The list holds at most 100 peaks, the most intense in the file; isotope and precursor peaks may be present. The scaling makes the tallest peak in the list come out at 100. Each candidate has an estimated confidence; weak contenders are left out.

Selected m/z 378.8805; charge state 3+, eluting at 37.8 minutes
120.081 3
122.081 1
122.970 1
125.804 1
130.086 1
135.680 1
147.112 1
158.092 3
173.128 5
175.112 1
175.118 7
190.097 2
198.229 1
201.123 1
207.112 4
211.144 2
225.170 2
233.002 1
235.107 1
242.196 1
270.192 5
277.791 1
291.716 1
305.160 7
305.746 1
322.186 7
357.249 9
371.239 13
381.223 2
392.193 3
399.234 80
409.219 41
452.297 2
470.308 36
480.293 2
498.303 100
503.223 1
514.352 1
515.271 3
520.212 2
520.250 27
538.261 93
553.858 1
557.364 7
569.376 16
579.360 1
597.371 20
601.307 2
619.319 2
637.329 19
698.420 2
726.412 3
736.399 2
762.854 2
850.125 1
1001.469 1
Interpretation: RLEVVESFR
Probability: 99%
Modifications: none
Chemical formula: C50H83N15O15
Calculated monoisotopic mass: 1133.6193 Da
Mass error: +0.3 ppm
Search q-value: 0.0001
Observed mass: 1133.620 Da
Annotation: {"498.30": "b4+", "538.26": "y4+", "399.23": "b3+", "409.22": "y3+", "470.31": "a4+", "520.25": "y4-H2O+", "597.37": "b5+", "637.33": "y5+", "569.38": "a5+", "371.24": "a3+", "305.16": "y2-NH3+", "175.12": "y1+", "322.19": "y2+", "270.19": "b2+", "207.11": "int SF-CO", "726.41": "b6+", "392.19": "y3-NH3+", "120.08": "F immonium", "158.09": "y1-NH3+", "619.32": "y5-H2O+", "381.22": "b3-H2O+", "736.40": "y6+", "480.29": "b4-H2O+", "698.42": "a6+", "579.36": "b5-H2O+", "242.20": "a2+", "235.11": "int SF"}

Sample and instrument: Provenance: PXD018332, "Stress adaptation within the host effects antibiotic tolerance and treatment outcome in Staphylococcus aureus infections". organism=Staphylococcus aureus. Protease used: trypsin. The instrument used was Q Exactive.